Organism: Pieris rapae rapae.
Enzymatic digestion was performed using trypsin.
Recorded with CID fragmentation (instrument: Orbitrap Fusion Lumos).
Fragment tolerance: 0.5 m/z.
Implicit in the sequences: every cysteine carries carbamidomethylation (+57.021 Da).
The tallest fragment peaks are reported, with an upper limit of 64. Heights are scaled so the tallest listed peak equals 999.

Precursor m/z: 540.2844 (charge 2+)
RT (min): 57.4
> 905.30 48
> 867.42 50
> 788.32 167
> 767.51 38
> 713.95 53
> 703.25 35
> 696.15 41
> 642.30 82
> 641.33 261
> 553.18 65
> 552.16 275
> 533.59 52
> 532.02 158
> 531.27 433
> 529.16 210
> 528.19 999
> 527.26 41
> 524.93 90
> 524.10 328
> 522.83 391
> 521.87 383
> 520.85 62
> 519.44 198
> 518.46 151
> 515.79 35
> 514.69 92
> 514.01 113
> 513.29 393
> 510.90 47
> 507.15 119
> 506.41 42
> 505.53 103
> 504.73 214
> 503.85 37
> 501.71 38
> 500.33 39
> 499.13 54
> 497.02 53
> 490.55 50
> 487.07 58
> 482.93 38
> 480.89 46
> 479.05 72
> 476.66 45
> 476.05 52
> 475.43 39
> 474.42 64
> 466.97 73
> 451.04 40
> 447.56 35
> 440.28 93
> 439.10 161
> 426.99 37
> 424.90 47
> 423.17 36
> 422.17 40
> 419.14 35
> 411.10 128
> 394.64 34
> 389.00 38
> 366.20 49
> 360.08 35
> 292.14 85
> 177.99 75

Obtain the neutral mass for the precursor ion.
Applying (m/z − 1.00728) × 2 yields 1078.554 Da.

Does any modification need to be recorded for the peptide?
No reportable modification.

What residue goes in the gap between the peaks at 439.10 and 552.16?
The spacing comes out at 113.06. That corresponds to leucine or isoleucine (L/I), residue mass 113.08.

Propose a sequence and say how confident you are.
AGYFLPQQR [0.99]

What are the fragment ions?
292.14 [b3]; 394.64 [y6²⁺]; 411.10 [a4]; 439.10 [b4]; 504.73 [y8²⁺]; 528.19 [y4]; 529.16 [y4 isotope]; 531.27 [precursor-H2O²⁺]; 532.02 [precursor-NH3²⁺]; 552.16 [b5]; 553.18 [b5 isotope]; 641.33 [y5]; 642.30 [y5 isotope]; 788.32 [y6]; 905.30 [b8]

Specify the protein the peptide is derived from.
Uncharacterized protein (A0A220K8J2), residues 90 to 98.

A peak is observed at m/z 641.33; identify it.
m/z 641.33 is identified as y5, representing the last 5 residues (LPQQR), charge 1+.